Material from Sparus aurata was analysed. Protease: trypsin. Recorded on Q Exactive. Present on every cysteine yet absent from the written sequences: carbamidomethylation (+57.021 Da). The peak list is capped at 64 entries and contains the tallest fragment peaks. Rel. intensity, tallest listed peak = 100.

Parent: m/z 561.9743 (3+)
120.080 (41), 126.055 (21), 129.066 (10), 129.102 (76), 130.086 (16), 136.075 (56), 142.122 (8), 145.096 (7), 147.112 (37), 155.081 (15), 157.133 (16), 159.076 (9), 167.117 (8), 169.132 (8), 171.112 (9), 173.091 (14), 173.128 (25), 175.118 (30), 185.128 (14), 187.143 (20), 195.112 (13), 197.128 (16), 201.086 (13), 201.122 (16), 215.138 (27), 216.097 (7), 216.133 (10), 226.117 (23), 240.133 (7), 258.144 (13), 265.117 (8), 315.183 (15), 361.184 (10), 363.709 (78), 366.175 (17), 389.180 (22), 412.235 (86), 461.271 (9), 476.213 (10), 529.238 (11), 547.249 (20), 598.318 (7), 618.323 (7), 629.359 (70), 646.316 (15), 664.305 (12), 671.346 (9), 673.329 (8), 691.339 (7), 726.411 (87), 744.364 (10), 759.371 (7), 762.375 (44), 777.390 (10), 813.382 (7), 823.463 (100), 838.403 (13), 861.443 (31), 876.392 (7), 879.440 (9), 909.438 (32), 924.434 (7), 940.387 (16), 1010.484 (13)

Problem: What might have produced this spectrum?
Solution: {"SKPGAYSAVPPPASVQK": "99%"}

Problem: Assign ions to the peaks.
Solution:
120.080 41 none
126.055 21 none
129.066 10 internal GA
129.102 76 y1-H2O
130.086 16 y1-NH3
136.075 56 imm(Y)
142.122 8 none
145.096 7 none
147.112 37 y1
155.081 15 internal PG
157.133 16 none
159.076 9 internal SA
167.117 8 internal PP-CO
169.132 8 internal VP-CO
171.112 9 internal AV
173.091 14 none
173.128 25 none
175.118 30 none
185.128 14 none
187.143 20 none
195.112 13 internal PP
197.128 16 internal VP
201.086 13 none
201.122 16 none
215.138 27 none
216.097 7 none
216.133 10 b2
226.117 23 internal PGA
240.133 7 none
258.144 13 y2-NH3
265.117 8 none
315.183 15 y6++
361.184 10 none
363.709 78 y7++
366.175 17 none
389.180 22 internal PGAY
412.235 86 y8++
461.271 9 y4
476.213 10 internal PGAYS
529.238 11 none
547.249 20 internal PGAYSA
598.318 7 none
618.323 7 none
629.359 70 y6
646.316 15 none
664.305 12 none
671.346 9 none
673.329 8 b7-H2O
691.339 7 b7
726.411 87 y7
744.364 10 b8-H2O
759.371 7 none
762.375 44 b8
777.390 10 none
813.382 7 none
823.463 100 y8
838.403 13 none
861.443 31 b9
876.392 7 none
879.440 9 none
909.438 32 none
924.434 7 none
940.387 16 none
1010.484 13 none

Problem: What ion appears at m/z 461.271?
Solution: The identity of the m/z 461.271 peak is y4: the last 4 residues (SVQK), charge 1+.

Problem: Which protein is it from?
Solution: Nucleolar and coiled-body phosphoprotein 1 (nolc1, A0A671YKV0), residues 262 to 278.

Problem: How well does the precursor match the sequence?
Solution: +1.1 ppm, based on a calculated m/z of 561.9737.

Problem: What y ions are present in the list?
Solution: y1, y4, y6, y7 and y8.